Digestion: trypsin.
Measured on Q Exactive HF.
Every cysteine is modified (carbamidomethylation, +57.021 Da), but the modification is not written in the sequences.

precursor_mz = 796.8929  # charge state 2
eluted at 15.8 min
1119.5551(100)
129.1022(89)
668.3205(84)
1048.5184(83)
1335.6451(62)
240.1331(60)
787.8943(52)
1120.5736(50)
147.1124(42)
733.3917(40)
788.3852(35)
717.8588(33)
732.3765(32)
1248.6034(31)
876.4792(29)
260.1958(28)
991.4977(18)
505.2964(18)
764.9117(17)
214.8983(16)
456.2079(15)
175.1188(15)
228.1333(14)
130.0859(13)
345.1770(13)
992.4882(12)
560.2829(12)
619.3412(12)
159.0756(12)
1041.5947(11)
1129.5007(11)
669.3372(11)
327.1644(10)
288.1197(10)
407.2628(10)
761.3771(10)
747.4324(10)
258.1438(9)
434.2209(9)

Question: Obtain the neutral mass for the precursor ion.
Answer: Multiplying (m/z − 1.00728) by 2 gives a neutral mass of 1591.771 Da.

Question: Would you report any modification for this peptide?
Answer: None to report.

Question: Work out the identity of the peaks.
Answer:
mz,ion
147.1124,y1
260.1958,y2
505.2964,y5
619.3412,y6
747.4324,y7
876.4792,y8
991.4977,y9
1048.5184,y10
1119.5551,y11
560.2829,y11 2+
1248.6034,y12
1335.6451,y13
668.3205,y13 2+
717.8588,y14 2+
761.3771,y15 2+
159.0756,b2
258.1438,b3
345.1770,b4
129.1022,y1-H2O
130.0859,y1-NH3
240.1331,b3-H2O
327.1644,b4-H2O
456.2079,b5-H2O
787.8943,prec-H2O 2+
788.3852,prec-NH3 2+
288.1197,int(SEA)

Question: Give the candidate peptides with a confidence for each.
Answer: ASVSEAGDEKNSGTLK
Certainty: almost certain
Could also be: none in contention

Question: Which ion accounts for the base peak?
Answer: The peak at m/z 1119.5551 belongs to y11, i.e. the last 11 residues (AGDEKNSGTLK), charge 1+.

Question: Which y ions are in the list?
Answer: y1, y2, y5, y6, y7, y8, y9, y10, y11, y12, y13, y14 and y15.

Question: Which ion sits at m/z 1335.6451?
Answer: m/z: 1335.6451 | Ion: y13 | Description: the last 13 residues (SEAGDEKNSGTLK), charge 1+